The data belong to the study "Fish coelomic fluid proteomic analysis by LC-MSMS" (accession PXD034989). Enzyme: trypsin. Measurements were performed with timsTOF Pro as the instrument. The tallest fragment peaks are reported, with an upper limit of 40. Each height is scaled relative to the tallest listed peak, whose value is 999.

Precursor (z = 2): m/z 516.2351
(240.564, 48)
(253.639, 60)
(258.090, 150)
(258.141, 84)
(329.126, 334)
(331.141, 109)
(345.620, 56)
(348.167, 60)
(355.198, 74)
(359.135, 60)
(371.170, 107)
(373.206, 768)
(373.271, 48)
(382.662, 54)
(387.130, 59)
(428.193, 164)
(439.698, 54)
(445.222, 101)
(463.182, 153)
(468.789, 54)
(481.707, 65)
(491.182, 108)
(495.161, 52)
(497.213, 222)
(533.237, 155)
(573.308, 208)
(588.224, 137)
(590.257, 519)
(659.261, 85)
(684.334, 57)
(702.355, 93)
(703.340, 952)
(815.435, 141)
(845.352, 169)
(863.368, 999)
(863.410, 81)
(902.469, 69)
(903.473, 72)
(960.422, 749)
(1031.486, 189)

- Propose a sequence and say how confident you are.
  APC(+57.02)GLC(+57.02)PEK 0.98

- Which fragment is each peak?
  863.368 is y7, 703.340 is y6, 373.206 is y3, 960.422 is y8, 329.126 is b3, 845.352 is y7-18, 428.193 is internal PC(+57.02)GL, 533.237 is y4, 258.090 is internal PC(+57.02), 588.224 is internal PC(+57.02)GLC(+57.02), 331.141 is internal C(+57.02)GL, 371.170 is internal LC(+57.02)P, 659.261 is b6, 258.141 is y2-18, 355.198 is y3-18, 387.130 is internal C(+57.02)PE